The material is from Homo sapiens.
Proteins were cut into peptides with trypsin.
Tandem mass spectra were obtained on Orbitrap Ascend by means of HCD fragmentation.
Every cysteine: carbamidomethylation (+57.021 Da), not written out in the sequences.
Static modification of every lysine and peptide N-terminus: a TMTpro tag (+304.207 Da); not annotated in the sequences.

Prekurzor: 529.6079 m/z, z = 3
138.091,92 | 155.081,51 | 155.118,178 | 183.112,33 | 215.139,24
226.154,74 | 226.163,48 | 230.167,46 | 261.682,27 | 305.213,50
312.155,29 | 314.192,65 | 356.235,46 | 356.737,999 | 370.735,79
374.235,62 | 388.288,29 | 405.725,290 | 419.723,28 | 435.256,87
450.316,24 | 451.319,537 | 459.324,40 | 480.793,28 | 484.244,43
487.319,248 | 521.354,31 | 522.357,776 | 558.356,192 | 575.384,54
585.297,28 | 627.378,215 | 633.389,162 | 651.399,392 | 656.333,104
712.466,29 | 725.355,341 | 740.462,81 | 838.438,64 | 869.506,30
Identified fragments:
451.319	y1 +K
226.163	y1 2+
522.357	y2 +A
261.682	y2 2+
651.399	y3 +E
585.297	b2 +S[+79.9663]L
656.333	b3 +A
633.389	y3-H2O
374.235	y4-NH3 2+
487.319	b2-H3PO4
558.356	b3-H3PO4
725.355	b4-H3PO4
838.438	b5-H3PO4
305.213	whole tag
Proposed peptide: S[+79.9663]LAS[+79.9663]IEAK
Estimated confidence: 0.99
Mods: phosphorylation on S1 and phosphorylation on S4
Chemical formula: C51[13C]14H115N11[15N]4O25P2
Theoretical neutral mass: 1585.8015 Da
Explained intensity: 53%
Backbone bonds with an ion: 5 of 7
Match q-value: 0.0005
Source protein: Protein ITPRID2 (ITPRID2, P28290)
Protein positions: 665-672
Neutral mass: 1585.802 Da
Residues whose order the peaks leave open: S1-L2, S4-I5